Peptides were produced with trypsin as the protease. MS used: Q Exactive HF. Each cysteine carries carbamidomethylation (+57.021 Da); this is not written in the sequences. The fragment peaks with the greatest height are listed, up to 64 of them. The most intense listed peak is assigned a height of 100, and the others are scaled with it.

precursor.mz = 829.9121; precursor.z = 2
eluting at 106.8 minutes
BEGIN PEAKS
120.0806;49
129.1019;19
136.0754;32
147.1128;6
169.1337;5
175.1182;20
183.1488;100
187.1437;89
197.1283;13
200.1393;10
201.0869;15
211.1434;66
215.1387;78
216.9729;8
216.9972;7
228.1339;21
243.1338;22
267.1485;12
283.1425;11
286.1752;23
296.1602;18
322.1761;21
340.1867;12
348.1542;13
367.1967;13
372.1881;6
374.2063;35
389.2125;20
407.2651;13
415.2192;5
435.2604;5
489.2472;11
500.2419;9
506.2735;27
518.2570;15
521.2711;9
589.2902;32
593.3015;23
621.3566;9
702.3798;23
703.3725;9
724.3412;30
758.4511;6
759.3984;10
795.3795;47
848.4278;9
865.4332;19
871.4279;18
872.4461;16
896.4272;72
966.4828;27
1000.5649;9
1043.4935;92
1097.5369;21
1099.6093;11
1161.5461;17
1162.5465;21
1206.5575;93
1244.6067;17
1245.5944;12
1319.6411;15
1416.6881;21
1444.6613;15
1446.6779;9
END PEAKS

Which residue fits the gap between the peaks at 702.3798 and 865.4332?
The difference is 163.0534, which corresponds to tyrosine (Y), residue mass 163.0633.

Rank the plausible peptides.
#1 TLAEFMTYLAENQK - firm

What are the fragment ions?
187.1437 a2
215.1387 b2
120.0806 immonium F
136.0754 immonium Y
589.2902 y5
966.4828 y8
286.1752 b3
702.3798 y6
1097.5369 y9
389.2125 y3
129.1019 y1-H2O
865.4332 y7
1244.6067 y10
1444.6613 y12
518.2570 y4
197.1283 b2-H2O
348.1542 int(AEF)
848.4278 y7-NH3
500.2419 y4-H2O
372.1881 y3-NH3
147.1128 y1
415.2192 b4
Probable second peptide in the scan: ELPIYFTAMSPSFR (2+), giving y1 175.1182, b2 243.1338, b3 340.1867, y4 506.2735, y5 593.3015, y6 724.3412, y7 795.3795, y8 896.4272, y9 1043.4935, y10 1206.5575, y11 1319.6411, y12 1416.6881